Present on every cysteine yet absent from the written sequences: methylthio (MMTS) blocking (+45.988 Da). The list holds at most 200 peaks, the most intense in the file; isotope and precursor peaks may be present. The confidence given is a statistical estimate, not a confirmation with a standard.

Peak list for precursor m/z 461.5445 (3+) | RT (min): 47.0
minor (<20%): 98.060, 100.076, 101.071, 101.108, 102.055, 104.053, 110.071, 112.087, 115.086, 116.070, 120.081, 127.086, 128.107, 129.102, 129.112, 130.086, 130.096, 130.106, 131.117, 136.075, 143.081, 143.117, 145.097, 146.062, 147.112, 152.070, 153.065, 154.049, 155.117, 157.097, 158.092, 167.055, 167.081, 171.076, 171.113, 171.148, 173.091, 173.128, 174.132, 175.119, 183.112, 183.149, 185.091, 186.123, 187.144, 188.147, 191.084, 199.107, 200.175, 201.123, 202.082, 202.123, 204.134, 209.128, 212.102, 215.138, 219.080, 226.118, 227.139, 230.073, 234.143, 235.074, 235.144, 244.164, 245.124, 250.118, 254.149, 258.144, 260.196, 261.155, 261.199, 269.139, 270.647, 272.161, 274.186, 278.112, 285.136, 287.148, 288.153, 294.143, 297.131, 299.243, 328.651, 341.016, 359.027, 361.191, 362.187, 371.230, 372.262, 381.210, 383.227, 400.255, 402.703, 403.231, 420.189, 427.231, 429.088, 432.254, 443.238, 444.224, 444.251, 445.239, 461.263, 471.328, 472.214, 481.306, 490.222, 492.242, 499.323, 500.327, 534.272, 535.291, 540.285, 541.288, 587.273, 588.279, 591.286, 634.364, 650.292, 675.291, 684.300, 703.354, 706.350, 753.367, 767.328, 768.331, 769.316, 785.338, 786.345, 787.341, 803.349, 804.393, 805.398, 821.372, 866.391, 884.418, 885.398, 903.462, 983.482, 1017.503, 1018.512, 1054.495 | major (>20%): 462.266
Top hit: MSM(+15.99)NVTYHEVR, tentative; or M(+15.99)SMNVTYHEVR, tentative
Localization is not certain.
From protein: Translation initiation factor eIF2B subunit epsilon (GCD6, P32501)
Observed mass: 1381.612 Da
Fragment assignments, taking the likeliest candidate: 102.055: imm E | 104.053: imm M | 110.071: imm H | 112.087: imm R-NH3 | 129.112: imm R | 136.075: imm Y | 158.092: y1-NH3 | 175.119: y1 | 191.084: a2 | 219.080: b2 | 270.647: y4^2 | 274.186: y2 | 402.703: y6^2 | 403.231: y3 | 443.238: y7-H2O^2 | 540.285: y4 | 541.288: y4+i | 703.354: y5 | 804.393: y6 | 805.398: y6+i | 903.462: y7 | 1017.503: y8 | 1018.512: y8+i

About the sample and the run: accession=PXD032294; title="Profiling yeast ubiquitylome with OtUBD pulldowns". Organism(s): Saccharomyces cerevisiae. Proteins were proteolysed with trypsin. The instrument was Q Exactive.